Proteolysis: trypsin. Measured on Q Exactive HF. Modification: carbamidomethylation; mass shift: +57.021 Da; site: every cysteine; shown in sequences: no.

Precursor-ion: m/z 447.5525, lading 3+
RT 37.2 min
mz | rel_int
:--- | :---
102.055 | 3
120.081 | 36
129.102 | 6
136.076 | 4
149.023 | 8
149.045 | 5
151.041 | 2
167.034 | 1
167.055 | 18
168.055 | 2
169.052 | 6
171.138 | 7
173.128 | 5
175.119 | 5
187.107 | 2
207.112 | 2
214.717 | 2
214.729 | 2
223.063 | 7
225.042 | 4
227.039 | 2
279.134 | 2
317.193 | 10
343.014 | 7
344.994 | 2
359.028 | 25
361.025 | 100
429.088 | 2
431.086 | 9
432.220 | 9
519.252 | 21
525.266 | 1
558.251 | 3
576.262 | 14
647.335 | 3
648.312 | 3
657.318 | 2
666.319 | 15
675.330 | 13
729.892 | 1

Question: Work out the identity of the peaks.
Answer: {"y1 +R": 175.119, "y3 +AA": 317.193, "y4 +D": 432.220, "y5 +S": 519.252, "y6 +F": 666.319, "b6": 576.262, "b7 +V": 675.330, "y6-H2O": 648.312, "b6-H2O": 558.251, "b7-H2O": 657.318, "a7": 647.335, "immonium E": 102.055, "immonium F": 120.081}

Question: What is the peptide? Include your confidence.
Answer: KGSSSEVFSDAAR
Match confidence: 99%

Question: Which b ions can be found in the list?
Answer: b6 and b7.

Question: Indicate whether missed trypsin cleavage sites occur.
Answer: 1 skipped, after K1.